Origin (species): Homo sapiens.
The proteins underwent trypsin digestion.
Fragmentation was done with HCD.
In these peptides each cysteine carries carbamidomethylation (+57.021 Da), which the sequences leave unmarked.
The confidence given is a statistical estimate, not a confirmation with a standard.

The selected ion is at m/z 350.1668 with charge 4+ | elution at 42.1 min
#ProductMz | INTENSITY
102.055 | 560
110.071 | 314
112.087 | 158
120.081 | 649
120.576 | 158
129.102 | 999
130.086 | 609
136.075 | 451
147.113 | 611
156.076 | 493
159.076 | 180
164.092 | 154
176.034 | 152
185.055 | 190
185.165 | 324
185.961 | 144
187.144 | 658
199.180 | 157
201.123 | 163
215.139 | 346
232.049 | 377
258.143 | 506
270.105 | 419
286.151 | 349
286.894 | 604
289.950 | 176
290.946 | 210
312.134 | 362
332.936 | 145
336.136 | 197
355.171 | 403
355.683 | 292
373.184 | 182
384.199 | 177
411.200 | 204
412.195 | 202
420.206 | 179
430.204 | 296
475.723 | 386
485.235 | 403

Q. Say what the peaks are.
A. 102.055 (immonium E), 112.087 (immonium R-NH3), 120.081 (immonium F), 129.102 (y1-H2O+), 130.086 (y1-NH3+), 147.113 (y1+), 258.143 (y2-H2O+), 286.151 (b2+), 336.136 (b6-NH3++), 355.171 (b3-H2O+), 355.683 (y5++), 373.184 (b3+), 411.200 (y6-H2O++), 412.195 (b4-H2O+), 420.206 (y6++), 430.204 (b4+), 475.723 (y7-H2O++)

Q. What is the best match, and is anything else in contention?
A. RESGEEFRMEK
Certainty: 99%

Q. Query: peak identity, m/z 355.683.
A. m/z 355.683 represents y5++, namely the last 5 residues (FRMEK), charge 2+.

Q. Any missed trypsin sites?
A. It contains 2, located after R1 and R8.

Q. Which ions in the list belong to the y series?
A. y1, y5 and y6.